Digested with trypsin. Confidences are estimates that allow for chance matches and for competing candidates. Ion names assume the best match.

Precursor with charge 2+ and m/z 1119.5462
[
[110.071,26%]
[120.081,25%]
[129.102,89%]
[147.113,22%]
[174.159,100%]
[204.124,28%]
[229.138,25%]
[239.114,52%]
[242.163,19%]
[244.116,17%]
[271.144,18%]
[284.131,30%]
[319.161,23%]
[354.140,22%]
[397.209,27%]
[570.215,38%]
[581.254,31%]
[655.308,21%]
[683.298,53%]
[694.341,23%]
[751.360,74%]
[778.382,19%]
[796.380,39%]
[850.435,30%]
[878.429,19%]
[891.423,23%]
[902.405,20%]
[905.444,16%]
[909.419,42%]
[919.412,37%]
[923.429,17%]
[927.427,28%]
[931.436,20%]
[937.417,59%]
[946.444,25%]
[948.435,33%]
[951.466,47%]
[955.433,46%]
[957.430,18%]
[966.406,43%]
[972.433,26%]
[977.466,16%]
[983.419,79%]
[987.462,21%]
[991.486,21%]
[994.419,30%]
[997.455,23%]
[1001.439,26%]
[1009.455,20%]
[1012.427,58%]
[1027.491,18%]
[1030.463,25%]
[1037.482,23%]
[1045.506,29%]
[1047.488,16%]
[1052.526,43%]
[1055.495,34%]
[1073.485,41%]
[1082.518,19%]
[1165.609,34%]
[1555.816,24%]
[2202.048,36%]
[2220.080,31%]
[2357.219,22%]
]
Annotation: {"110.071": "immonium H", "120.081": "immonium F", "129.102": "y1-18", "147.113": "y1", "239.114": "b2", "319.161": "y3", "354.140": "b3", "570.215": "b5", "581.254": "y5", "655.308": "a6", "683.298": "b6", "694.341": "y6", "751.360": "y7", "796.380": "b7", "850.435": "y8", "991.486": "y18-18^2", "1037.482": "b19-18^2", "1052.526": "y10", "1073.485": "b9", "1165.609": "y11", "1555.816": "y14"}
Matches: {"THDTDILNYLTTVGLFDDGK": "99%"}
Elemental formula: C99H152N24O35; Calculated mass: 2237.0852 Da; Precursor mass error: -3.3 ppm; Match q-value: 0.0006; Measured neutral mass: 2237.078 Da; Peptide ends: one end was not made by the enzyme; Order not fixed by the main ion series: T1-H2, T4-D5, N8-Y9, F16-D17, D18-G19